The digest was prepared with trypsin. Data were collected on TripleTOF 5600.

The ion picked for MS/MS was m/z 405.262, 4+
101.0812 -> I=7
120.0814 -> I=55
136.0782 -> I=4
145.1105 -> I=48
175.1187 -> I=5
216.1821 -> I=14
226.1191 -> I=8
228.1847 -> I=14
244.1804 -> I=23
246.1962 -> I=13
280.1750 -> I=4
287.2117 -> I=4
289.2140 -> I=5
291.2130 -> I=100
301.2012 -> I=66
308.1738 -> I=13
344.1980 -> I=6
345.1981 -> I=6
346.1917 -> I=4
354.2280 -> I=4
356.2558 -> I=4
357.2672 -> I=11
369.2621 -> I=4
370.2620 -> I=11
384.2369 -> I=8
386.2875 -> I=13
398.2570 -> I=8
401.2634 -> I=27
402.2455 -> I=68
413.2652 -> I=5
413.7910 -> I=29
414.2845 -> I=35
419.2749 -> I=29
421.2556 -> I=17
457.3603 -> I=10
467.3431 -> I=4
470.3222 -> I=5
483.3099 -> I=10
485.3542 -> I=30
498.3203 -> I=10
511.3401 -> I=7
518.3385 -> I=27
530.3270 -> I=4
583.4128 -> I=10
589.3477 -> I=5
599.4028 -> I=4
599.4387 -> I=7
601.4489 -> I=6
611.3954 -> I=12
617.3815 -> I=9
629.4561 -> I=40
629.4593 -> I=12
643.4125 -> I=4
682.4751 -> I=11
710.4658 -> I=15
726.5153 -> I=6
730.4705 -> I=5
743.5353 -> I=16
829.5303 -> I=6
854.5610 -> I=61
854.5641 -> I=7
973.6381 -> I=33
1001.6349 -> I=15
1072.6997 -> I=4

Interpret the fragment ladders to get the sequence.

The 4+ precursor at m/z 405.262 corresponds to a neutral mass of 1617.019 Da.

y ions, from the C-terminus, starting at water plus a proton (19.018):
y1 291.2130: +272.1952 = K(+144.10)
y2 419.2749: +128.0619 = Q
y3 518.3385: +99.0636 = V
From the last y ion to the intact peptide (MH+): 1099.69 = a stretch that the mass alone does not identify

The b ladder begins at 1.007 (a proton) and is read from the N-terminus:
b1 244.1804: +243.1731 = V with the terminal +144.10
b2 357.2672: +113.0868 = L/I
b3 629.4593: +272.1921 = K(+144.10)
b4 726.5153: +97.0560 = P
b5 854.5641: +128.0488 = Q
b6 1001.6349: +147.0708 = F

b 1001.6349 plus y 518.3385 differs from the neutral mass plus two protons by 99.06 = V

The matched peptide is [+144.1021]-VIK[+144.1021]PQFVVQK[+144.1021], calculated mass 1617.034 Da. Telling L from I takes more than these masses.

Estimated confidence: 99%
Annotation: 291.2130 -> y(1); 419.2749 -> y(2); 518.3385 -> y(3); 244.1804 -> b(1); 357.2672 -> b(2); 629.4593 -> b(3); 726.5153 -> b(4); 854.5641 -> b(5); 1001.6349 -> b(6); 401.2634 -> y(2)-H2O; 402.2455 -> y(2)-NH3; 599.4028 -> y(4)-H2O; 216.1821 -> a(1); 973.6381 -> a(6); 120.0814 -> imm. F; 145.1105 -> intact tag